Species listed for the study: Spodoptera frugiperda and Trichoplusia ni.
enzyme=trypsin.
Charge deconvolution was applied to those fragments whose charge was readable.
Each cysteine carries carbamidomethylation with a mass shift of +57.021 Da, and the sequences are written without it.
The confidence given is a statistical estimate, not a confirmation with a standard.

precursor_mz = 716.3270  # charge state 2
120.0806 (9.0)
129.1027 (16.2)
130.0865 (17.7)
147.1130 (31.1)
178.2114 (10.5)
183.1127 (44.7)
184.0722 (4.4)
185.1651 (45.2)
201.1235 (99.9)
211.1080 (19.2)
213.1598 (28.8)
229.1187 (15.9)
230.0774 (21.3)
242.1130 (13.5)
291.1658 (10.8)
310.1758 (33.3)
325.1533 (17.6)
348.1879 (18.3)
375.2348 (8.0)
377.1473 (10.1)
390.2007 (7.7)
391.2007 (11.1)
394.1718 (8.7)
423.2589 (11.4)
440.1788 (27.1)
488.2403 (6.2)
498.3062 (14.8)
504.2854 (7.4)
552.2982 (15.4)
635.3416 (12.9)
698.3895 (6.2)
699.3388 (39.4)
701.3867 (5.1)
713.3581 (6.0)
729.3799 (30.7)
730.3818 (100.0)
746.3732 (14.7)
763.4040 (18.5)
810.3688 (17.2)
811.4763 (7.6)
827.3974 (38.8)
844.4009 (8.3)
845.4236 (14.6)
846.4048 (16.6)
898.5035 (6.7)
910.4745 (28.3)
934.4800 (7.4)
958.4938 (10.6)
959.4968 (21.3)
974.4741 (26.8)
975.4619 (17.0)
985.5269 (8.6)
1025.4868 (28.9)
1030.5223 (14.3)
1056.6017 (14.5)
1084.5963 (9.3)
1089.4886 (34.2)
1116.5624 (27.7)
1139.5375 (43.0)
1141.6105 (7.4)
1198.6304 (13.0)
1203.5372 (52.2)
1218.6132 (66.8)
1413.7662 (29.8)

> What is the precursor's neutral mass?
1430.639 Da, which is the difference m/z − 1.00728 multiplied by 2.

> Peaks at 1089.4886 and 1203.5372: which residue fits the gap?
The step is 114.0486; asparagine (N) has residue mass 114.0429 and matches it.

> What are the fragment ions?
y1 +K 147.1130
y2 +Y 310.1758
y3 +L 423.2589
y4 +E 552.2982
y5 +M[Oxidation] 699.3388
y6 +Q 827.3974
y7 +F 974.4741
y8 +D 1089.4886
y9 +N 1203.5372
b2 +EV 229.1187
y1-H2O 129.1027
y1-NH3 130.0865
y5-CH4SO 635.3416
y6-CH4SO 763.4040
y6-NH3 810.3688
y9-CH4SO 1139.5375
b2-H2O 211.1080
b3-H2O 325.1533
b4-H2O 440.1788
a2 201.1235
NDF internal 377.1473
F immonium 120.0806

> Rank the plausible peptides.
- EVNDFQM[Oxidation]ELYK [0.99]

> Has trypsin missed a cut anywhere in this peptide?
Missed sites: 0.

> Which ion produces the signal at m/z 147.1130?
m/z 147.1130 is due to y1, that is, the last residue (K), charge 1+.

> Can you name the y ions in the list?
y1, y2, y3, y4, y5, y6, y7, y8 and y9.

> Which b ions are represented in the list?
b2.